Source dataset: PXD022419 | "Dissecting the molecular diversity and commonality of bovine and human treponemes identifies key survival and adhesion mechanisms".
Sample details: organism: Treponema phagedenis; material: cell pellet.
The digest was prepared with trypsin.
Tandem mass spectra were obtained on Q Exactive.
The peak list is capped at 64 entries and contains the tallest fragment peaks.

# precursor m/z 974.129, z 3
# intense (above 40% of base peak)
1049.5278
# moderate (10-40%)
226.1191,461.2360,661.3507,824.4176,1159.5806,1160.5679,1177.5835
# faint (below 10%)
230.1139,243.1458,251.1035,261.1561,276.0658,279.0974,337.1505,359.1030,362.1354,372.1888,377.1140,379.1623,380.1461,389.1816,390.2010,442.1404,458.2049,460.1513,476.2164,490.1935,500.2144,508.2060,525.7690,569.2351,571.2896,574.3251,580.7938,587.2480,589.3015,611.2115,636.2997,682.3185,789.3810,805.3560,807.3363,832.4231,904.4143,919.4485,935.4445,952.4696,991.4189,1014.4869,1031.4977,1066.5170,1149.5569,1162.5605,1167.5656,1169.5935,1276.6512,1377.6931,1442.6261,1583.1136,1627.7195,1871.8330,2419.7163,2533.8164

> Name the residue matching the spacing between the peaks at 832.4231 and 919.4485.
Spacing 87.0254 -> serine (S), residue mass 87.0320.

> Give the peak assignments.
1049.5278 is y9; 1160.5679 is y10-NH3; 461.2360 is y4; 824.4176 is y7; 661.3507 is y6; 226.1191 is int. QP; 1177.5835 is y10; 1159.5806 is y10-H2O; 1276.6512 is y11; 832.4231 is b7; 261.1561 is y2; 1066.5170 is b9; 389.1816 is int. PQY; 1167.5656 is b10; 279.0974 is b2; 574.3251 is y5; 1627.7195 is b14-NH3; 377.1140 is int. TC[Carbamidomethyl]D; 935.4445 is y8-NH3; 230.1139 is int. TQ; 952.4696 is y8; 476.2164 is int. PQYS; 1377.6931 is y12; 490.1935 is b4-H2O; 1149.5569 is b10-H2O; 276.0658 is int. C[Carbamidomethyl]D; 636.2997 is b5; 919.4485 is b8; 508.2060 is b4; 359.1030 is int. TC[Carbamidomethyl]D-H2O; 1871.8330 is b16; 1442.6261 is b12; 372.1888 is y3-H2O; 362.1354 is b3-H2O; 251.1035 is a2; 380.1461 is b3; 589.3015 is y10²⁺; 379.1623 is int. QYS; 580.7938 is y10-NH3²⁺; 390.2010 is y3; 243.1458 is y2-H2O

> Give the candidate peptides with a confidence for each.
YDTQKPVSFTC[Carbamidomethyl]DTTVQPQYSIAENK (prob. 99%)